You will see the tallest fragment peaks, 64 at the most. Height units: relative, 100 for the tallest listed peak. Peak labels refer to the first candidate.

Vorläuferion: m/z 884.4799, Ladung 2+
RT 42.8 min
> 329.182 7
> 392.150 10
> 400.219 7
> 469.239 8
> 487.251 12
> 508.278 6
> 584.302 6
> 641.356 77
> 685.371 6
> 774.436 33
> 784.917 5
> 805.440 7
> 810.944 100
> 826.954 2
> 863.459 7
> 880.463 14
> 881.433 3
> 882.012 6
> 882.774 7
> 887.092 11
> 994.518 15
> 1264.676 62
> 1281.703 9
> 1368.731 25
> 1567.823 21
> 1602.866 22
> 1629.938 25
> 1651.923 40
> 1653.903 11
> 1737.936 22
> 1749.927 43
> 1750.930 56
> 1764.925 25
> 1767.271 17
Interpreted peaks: y7 at 774.436, y12 at 1281.703, y12(2+) at 641.356, y13 at 1368.731, y16 at 1567.823, b4 at 329.182, b5 at 400.219, b6 at 487.251, b7 at 584.302, b11 at 994.518, b17 at 1602.866, y12-NH3 at 1264.676, b6-H2O at 469.239, int(PPLAE) at 508.278
Proposed peptides:
* SLGAASPPLAEAGAPRRF (confidence 0.90)
Modifications: none | Calculated mass: 1766.9428 Da | Mass error: +1.4 ppm | Bonds covered: 7 of 17 | From protein: ProSAAS (ProSAAS, A0A5N4C195) | Species: Camelus dromedarius | Order taken from the database: S1-L2, G3-A4, P8-E11, A12-R17

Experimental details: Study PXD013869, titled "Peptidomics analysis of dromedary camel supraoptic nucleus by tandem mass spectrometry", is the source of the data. The sample was sourced from Camelus dromedarius. Conditions of this sample: run type: fraction series; material: supraoptic nucleus; setting: winter; extract: aqueous 2,5-dihydroxybenzoic acid extract, C18 HPLC fraction. Protease treatment was omitted before the peptides were measured. The mass spectrometer used for acquisition was impact HD.